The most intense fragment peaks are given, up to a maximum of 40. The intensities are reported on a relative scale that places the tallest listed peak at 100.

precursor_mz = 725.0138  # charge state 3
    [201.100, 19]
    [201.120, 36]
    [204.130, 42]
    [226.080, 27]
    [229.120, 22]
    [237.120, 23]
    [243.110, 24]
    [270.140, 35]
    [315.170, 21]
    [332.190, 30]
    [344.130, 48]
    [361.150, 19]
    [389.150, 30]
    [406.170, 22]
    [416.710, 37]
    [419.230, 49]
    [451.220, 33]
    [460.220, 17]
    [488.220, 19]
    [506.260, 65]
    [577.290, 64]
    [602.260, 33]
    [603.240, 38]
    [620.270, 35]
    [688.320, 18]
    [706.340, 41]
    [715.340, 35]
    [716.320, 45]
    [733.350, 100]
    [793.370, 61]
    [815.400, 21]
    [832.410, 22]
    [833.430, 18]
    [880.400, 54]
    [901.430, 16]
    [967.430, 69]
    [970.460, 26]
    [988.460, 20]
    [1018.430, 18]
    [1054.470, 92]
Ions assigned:
y3: 332.190
y4: 419.230
y5: 506.260
y6: 577.290
y7: 706.340
y8: 793.370
y9: 880.400
y10: 967.430
y11: 1054.470
b2: 243.110
b3: 406.170
b5: 620.270
b6: 733.350
b7: 832.410
y3-NH3: 315.170
y7-H2O: 688.320
b2-NH3: 226.080
b3-NH3: 389.150
b4-NH3: 488.220
b5-H2O: 602.260
b5-NH3: 603.240
b6-H2O: 715.340
b6-NH3: 716.320
b7-NH3: 815.400
b8-H2O: 901.430
b9-H2O: 988.460
int(DL): 229.120
Likeliest peptide: QNYVDLVSSLSSSSEASSQGK
Probability correct: 99%
PTMs: none
Formula: C89H145N25O38
Bonds covered: 14 of 20
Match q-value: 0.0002
Neutral mass: 2172.020 Da
Order taken from the database: Q1-N2, V4-D5, S8-L10, Q19-K21

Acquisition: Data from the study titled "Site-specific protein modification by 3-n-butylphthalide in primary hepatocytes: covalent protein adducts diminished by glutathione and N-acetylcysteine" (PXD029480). The sample was taken from Rattus norvegicus. The study compares the hepatotoxicity of 3-n-butylphthalide and its major metabolites in primary human and rat hepatocytes, and maps covalent protein adducts formed by the reactive metabolite 3-OH-NBP. It also tests whether glutathione or N-acetylcysteine reduces these adducts. The single deposited run appears to be a control sample from rat hepatocytes. The proteins had been digested by trypsin. Spectrometer: Q Exactive HF-X.